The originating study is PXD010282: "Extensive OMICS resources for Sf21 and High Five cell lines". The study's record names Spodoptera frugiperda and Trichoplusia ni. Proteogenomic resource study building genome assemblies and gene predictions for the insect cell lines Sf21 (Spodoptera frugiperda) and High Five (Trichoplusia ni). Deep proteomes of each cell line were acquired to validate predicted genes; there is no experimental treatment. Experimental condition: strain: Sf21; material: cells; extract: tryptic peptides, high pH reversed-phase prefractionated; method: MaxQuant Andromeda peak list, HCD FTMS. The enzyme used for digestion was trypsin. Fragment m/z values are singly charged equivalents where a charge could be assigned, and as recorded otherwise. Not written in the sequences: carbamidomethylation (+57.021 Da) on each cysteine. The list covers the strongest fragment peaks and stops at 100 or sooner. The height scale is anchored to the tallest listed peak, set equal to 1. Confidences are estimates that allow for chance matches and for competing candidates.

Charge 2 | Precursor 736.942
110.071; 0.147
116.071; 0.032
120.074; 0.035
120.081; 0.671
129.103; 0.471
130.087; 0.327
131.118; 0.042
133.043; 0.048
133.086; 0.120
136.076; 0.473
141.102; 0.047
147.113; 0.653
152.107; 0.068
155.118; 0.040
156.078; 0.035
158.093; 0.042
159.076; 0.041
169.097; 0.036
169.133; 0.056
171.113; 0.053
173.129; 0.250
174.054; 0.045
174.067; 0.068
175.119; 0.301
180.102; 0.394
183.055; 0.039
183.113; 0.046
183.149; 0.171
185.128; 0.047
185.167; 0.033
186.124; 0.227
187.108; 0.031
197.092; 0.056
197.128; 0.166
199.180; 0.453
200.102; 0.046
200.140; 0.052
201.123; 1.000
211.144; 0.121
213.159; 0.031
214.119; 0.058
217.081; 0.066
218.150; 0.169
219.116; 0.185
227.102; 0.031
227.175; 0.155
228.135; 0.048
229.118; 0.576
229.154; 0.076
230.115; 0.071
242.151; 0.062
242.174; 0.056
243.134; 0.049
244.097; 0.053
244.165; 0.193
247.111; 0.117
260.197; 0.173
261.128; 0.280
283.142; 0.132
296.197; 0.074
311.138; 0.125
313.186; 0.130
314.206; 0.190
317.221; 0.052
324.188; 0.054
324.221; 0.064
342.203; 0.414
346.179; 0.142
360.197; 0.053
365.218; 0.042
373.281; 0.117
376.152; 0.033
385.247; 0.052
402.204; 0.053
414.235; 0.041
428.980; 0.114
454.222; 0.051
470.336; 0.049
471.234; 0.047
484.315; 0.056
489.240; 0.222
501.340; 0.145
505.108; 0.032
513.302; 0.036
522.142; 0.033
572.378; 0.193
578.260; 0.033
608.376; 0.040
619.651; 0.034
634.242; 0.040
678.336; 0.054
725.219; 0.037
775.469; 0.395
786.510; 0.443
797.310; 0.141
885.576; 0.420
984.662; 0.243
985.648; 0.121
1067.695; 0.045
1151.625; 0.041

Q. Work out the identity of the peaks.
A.
y1-H2O: 129.10
y1-NH3: 130.09
y1: 147.11
a2: 201.12
b2: 229.12
y2: 260.20
LAQ internal: 313.19
a3: 314.21
b3-H2O: 324.19
b3: 342.20
M(ox)VV internal: 346.18
LM(ox)V internal: 360.20
y3: 373.28
y7-NH3^2: 385.25
TLAQ internal: 414.24
y4-NH3: 484.32
b4: 489.24
y4: 501.34
y5: 572.38
y7: 786.51
y8: 885.58

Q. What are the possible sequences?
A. DLLM(ox)VVTLAQLIK
Match probability: 0.99